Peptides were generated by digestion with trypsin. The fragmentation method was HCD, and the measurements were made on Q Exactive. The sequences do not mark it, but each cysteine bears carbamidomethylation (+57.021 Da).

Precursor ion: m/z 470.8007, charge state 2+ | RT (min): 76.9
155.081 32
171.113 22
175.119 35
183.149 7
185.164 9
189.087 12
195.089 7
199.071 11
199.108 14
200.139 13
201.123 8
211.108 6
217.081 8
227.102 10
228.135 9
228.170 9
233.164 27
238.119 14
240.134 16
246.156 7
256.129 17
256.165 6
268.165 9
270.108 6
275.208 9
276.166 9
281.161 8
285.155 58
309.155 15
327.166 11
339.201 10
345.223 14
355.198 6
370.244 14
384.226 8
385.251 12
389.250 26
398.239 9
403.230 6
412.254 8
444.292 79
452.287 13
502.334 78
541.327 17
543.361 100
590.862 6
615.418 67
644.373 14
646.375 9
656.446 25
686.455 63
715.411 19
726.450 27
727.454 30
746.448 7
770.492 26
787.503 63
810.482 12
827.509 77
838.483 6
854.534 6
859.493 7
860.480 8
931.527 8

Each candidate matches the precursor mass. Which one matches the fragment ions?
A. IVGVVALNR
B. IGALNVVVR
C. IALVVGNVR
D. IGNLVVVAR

D, i.e. IGNLVVVAR. Matched b and y ions: 2 for A, 4 for B, 2 for C and 11 for D.

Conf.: almost certain
Fragment annotation:
175.119: y1
246.156: y2
345.223: y3
444.292: y4
543.361: y5
656.446: y6
770.492: y7
827.509: y8
171.113: b2
285.155: b3
398.239: b4
810.482: y8-NH3
370.244: a4
384.226: int GNLV